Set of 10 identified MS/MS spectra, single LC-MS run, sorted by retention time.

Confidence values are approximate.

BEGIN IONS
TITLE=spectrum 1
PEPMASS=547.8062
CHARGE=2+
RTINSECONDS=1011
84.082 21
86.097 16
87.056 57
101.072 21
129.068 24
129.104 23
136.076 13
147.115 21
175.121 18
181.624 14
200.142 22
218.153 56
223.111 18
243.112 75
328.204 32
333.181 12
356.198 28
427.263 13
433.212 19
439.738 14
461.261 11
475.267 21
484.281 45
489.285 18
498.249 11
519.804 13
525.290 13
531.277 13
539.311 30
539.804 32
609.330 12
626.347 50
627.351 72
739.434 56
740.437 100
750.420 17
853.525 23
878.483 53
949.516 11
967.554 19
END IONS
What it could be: {"QNLIEKGHR": "90%", "QNLIKEGHR": "5%"}
Modifications: none
Backbone bonds with an ion: 4 of 8
Identified fragments (top candidate):
m/z 175.121: y1
m/z 626.347: y5
m/z 739.434: y6
m/z 243.112: b2
m/z 356.198: b3
m/z 475.267: y8-NH3++
m/z 101.072: a1
m/z 328.204: a3
m/z 84.082: immonium K-NH3
m/z 86.097: immonium L/I
m/z 87.056: immonium N

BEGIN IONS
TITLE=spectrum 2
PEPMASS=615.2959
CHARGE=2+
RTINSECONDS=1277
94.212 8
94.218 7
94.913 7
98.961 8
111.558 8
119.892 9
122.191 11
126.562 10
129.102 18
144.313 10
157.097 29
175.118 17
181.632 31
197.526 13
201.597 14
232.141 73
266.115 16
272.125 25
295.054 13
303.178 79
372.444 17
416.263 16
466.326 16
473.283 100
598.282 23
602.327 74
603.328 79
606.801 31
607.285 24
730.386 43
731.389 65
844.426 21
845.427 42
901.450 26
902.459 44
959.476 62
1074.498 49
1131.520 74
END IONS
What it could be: {"VGDGGNQEGLAGR": "99%"}
Modifications: none
Backbone bonds with an ion: 11 of 12
Identified fragments:
m/z 175.118: y1
m/z 232.141: y2
m/z 303.178: y3
m/z 416.263: y4
m/z 473.283: y5
m/z 602.327: y6
m/z 730.386: y7
m/z 844.426: y8
m/z 901.450: y9
m/z 157.097: b2
m/z 272.125: b3
m/z 129.102: a2

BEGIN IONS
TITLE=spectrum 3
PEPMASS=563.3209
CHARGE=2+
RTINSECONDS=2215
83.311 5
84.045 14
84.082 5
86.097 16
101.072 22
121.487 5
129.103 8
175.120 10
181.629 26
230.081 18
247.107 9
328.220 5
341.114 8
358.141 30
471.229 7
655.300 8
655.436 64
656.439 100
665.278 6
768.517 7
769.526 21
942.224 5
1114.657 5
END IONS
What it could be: {"DNQLPAALKR": "85%"}
Modifications: none
Backbone bonds with an ion: 4 of 9
Identified fragments:
m/z 175.120: y1
m/z 655.436: y6
m/z 328.220: y6++
m/z 768.517: y7
m/z 230.081: b2
m/z 358.141: b3
m/z 471.229: b4
m/z 341.114: b3-NH3
m/z 84.045: immonium Q-NH3
m/z 84.082: immonium K-NH3
m/z 86.097: immonium L/I
m/z 101.072: immonium Q

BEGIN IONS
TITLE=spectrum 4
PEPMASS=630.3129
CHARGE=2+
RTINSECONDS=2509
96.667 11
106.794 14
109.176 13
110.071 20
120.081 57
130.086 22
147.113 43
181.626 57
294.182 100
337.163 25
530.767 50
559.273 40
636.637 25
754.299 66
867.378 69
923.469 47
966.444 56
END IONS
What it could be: {"AAGHDNGMIVFK": "99%"}
Modifications: none
Backbone bonds with an ion: 7 of 11
Identified fragments:
m/z 147.113: y1
m/z 294.182: y2
m/z 923.469: y8
m/z 530.767: y9++
m/z 559.273: y10++
m/z 337.163: b4
m/z 754.299: b8
m/z 867.378: b9
m/z 966.444: b10
m/z 130.086: y1-NH3
m/z 110.071: immonium H
m/z 120.081: immonium F

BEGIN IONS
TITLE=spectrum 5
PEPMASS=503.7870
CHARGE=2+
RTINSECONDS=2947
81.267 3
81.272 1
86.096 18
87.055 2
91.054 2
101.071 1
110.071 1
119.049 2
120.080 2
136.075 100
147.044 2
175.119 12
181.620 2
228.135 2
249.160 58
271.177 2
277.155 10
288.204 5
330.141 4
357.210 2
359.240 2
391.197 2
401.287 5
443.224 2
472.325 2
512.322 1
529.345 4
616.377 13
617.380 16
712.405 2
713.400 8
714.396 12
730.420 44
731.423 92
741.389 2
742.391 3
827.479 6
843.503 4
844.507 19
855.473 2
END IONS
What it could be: {"YLNSQILR": "99%"}
Modifications: none
Backbone bonds with an ion: 7 of 7
Identified fragments:
m/z 175.119: y1
m/z 288.204: y2
m/z 401.287: y3
m/z 529.345: y4
m/z 616.377: y5
m/z 730.420: y6
m/z 843.503: y7
m/z 277.155: b2
m/z 391.197: b3
m/z 271.177: y2-NH3
m/z 512.322: y4-NH3
m/z 712.405: y6-H2O
m/z 713.400: y6-NH3
m/z 249.160: a2
m/z 228.135: int(LN)
m/z 330.141: int(NSQ)
m/z 443.224: int(LNSQ)
m/z 86.096: immonium L/I
m/z 87.055: immonium N
m/z 101.071: immonium Q
m/z 136.075: immonium Y

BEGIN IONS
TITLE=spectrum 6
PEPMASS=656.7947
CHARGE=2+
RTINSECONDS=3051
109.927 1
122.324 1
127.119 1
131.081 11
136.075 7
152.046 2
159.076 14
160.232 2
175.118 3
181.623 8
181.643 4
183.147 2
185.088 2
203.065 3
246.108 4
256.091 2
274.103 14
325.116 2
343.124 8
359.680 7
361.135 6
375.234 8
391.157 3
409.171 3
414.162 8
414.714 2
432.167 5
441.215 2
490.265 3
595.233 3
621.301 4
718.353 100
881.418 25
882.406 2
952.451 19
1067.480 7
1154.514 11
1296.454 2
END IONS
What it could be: {"SASDAYPMDISR": "99%"}
Modifications: none
Backbone bonds with an ion: 9 of 11
Identified fragments:
m/z 175.118: y1
m/z 375.234: y3
m/z 490.265: y4
m/z 621.301: y5
m/z 718.353: y6
m/z 359.680: y6++
m/z 881.418: y7
m/z 441.215: y7++
m/z 952.451: y8
m/z 1067.480: y9
m/z 1154.514: y10
m/z 159.076: b2
m/z 246.108: b3
m/z 361.135: b4
m/z 432.167: b5
m/z 595.233: b6
m/z 343.124: b4-H2O
m/z 414.162: b5-H2O
m/z 131.081: a2
m/z 203.065: int(SD)
m/z 256.091: int(ASD-H2O)
m/z 274.103: int(ASD)
m/z 136.075: immonium Y

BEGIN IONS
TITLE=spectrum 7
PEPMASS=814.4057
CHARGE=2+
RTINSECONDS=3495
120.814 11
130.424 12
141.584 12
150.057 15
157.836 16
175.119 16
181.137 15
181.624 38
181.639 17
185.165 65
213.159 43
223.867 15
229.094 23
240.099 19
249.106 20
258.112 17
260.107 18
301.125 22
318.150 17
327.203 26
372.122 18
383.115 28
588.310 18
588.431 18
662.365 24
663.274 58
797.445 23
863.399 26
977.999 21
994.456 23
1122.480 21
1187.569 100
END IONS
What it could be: {"VINNPNITVHYNTE": "90%"}
Modifications: none
Backbone bonds with an ion: 6 of 13
Identified fragments:
m/z 249.106: y2
m/z 663.274: y5
m/z 863.399: y7
m/z 1187.569: y10
m/z 213.159: b2
m/z 327.203: b3
m/z 185.165: a2
m/z 229.094: int(NN)
m/z 662.365: int(PNITVH)

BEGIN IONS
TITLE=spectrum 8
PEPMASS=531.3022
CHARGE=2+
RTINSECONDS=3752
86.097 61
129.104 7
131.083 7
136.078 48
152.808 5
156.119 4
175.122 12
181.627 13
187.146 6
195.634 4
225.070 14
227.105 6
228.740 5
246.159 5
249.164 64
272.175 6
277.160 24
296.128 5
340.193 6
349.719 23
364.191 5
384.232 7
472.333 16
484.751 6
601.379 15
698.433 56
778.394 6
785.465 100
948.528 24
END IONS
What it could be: {"IYSPELIAR": "99%"}
Modifications: none
Backbone bonds with an ion: 7 of 8
Identified fragments:
m/z 175.122: y1
m/z 246.159: y2
m/z 472.333: y4
m/z 601.379: y5
m/z 698.433: y6
m/z 349.719: y6++
m/z 785.465: y7
m/z 948.528: y8
m/z 277.160: b2
m/z 364.191: b3
m/z 384.232: y7-H2O++
m/z 249.164: a2
m/z 227.105: int(PE)
m/z 340.193: int(PEL)
m/z 86.097: immonium L/I
m/z 136.078: immonium Y

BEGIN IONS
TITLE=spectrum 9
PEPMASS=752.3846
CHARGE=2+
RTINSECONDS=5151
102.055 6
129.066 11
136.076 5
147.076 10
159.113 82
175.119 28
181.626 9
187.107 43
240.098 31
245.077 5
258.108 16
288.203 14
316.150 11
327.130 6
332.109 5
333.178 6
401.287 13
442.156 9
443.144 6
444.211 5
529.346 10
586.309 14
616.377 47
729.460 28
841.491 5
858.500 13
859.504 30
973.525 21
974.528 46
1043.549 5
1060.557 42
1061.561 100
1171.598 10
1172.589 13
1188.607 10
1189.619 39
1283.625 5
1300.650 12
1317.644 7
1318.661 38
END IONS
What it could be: {"SVEQSDELSQLLR": "99%"}
Modifications: none
Backbone bonds with an ion: 11 of 12
Identified fragments:
m/z 175.119: y1
m/z 288.203: y2
m/z 401.287: y3
m/z 529.346: y4
m/z 616.377: y5
m/z 729.460: y6
m/z 858.500: y7
m/z 973.525: y8
m/z 1060.557: y9
m/z 1188.607: y10
m/z 187.107: b2
m/z 316.150: b3
m/z 444.211: b4
m/z 1171.598: y10-NH3
m/z 159.113: a2
m/z 240.098: int(EQ-H2O)
m/z 245.077: int(DE)
m/z 258.108: int(EQ)
m/z 332.109: int(SDE)
m/z 102.055: immonium E

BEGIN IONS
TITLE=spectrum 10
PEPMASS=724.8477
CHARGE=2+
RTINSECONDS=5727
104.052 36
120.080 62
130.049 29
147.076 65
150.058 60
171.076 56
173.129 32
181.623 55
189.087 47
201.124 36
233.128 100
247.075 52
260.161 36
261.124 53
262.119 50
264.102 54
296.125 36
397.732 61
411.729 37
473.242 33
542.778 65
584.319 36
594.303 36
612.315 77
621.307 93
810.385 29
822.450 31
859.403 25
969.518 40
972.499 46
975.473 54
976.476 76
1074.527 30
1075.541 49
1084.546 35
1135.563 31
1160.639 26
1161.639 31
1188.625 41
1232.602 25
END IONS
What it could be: {"ESPYLTHPIFNM": "99%"}
Modifications: none
Backbone bonds with an ion: 5 of 11
Identified fragments:
m/z 150.058: y1
m/z 264.102: y2
m/z 621.307: y5
m/z 972.499: y8
m/z 1135.563: y9
m/z 247.075: y2-NH3
m/z 296.125: b3-H2O
m/z 810.385: b7-H2O
m/z 189.087: a2
m/z 612.315: int(PYLTH)
m/z 104.052: immonium M
m/z 120.080: immonium F

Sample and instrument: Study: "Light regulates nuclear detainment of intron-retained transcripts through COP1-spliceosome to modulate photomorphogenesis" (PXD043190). Sample species: Arabidopsis thaliana. Sample conditions: genotype: DCS1 overexpression (YFP tag); treatment: immunoprecipitation bait DCS1 (YFP tag). Enzyme used for proteolysis: trypsin. MS instrument: Orbitrap Fusion | fragmentation: HCD.